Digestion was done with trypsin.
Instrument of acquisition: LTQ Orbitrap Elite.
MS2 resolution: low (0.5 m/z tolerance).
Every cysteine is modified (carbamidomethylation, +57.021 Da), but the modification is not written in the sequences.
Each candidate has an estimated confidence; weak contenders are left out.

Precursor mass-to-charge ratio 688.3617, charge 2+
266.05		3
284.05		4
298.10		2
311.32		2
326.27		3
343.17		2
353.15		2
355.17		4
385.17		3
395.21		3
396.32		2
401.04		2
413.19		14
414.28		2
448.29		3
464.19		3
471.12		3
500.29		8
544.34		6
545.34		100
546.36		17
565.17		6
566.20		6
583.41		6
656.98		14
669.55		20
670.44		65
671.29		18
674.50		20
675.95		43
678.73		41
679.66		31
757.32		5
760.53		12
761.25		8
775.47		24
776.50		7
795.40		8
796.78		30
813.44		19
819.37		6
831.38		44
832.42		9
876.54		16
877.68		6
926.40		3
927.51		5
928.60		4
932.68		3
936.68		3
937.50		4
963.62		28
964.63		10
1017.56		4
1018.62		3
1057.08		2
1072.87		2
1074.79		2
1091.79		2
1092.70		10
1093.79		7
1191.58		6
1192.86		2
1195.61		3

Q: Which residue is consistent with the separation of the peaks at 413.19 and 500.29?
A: The difference is 87.10, which corresponds to serine (S), residue mass 87.03.

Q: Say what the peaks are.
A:
448.29,y4
545.34,y5 +P
674.50,y6 +E
775.47,y7 +T
876.54,y8 +T
963.62,y9 +S
1092.70,y10 +E
1191.58,y11 +V
413.19,b4
500.29,b5 +S
831.38,b8 +TTE
1195.61,b12
395.21,b4-H2O
583.41,b6-H2O
813.44,b8-H2O
385.17,a4
414.28,b4+i
546.36,y5+i
776.50,y7+i
832.42,b8+i
877.68,y8+i
964.63,y9+i
1093.79,y10+i

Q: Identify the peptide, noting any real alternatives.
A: SPVESTTEPPAVR(+6) (prob. 99%)

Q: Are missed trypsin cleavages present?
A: There are none.